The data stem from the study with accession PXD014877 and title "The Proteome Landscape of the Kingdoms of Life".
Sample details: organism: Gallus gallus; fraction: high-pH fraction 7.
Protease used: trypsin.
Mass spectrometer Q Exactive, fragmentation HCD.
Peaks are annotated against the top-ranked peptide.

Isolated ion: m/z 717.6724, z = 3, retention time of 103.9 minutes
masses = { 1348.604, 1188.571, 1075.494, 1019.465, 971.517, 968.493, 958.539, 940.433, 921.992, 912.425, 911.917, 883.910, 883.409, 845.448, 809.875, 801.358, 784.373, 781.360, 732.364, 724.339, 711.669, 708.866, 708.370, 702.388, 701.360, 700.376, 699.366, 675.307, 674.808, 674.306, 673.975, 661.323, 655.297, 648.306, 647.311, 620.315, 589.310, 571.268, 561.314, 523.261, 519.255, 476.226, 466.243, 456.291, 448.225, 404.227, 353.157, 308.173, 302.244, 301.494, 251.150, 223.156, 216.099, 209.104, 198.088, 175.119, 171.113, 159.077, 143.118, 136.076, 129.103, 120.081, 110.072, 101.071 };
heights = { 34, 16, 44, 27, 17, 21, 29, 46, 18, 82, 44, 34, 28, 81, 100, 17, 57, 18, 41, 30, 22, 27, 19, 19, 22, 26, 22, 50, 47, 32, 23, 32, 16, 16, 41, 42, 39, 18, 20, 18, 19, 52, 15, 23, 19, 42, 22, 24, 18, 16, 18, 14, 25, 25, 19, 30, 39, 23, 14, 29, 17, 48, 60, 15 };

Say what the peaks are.
y(1) +R 175.12 | y(4) +TGA 404.23 | y(5) +D 519.26 | y(6) +Q 647.31 | y(7) +H 784.37 | y(8) +Q 912.43 | y(9) +Y 1075.49 | y(10) +L 1188.57 | y(11) +C[Carbamidomethyl] 1348.60 | y(11)++ 674.81 | y(12)++ +V 724.34 | y(13)++ +N 781.36 | y(14)++ +G 809.88 | y(15)++ +F 883.41 | y(16)++ +G 911.92 | y(17)++ +G 940.43 | y(19)++ +GT 1019.47 | b(2) +LG 171.11 | y(14)-NH3++ 801.36 | a(2) 143.12 | precursor-H2O+++ 711.67 | internal GT 159.08 | internal GTG-H2O 198.09 | internal GTG 216.10 | immonium Q 101.07 | immonium H 110.07 | immonium F 120.08 | immonium Y 136.08 | y(11)++ isotope 675.31 | y(15)++ isotope 883.91

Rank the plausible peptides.
LGTGGFGNVC[Carbamidomethyl]LYQHQDTGAR
Confidence: near certain

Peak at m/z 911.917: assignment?
Identity of m/z 911.917: y(16)++ - the last 16 residues (GFGNVCLYQHQDTGAR), charge 2+.

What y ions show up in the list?
y1, y4, y5, y6, y7, y8, y9, y10, y11, y12, y13, y14, y15, y16, y17 and y19.

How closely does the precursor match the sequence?
The expected m/z is 717.6727, making the error -0.4 ppm.

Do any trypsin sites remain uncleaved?
Count: 0.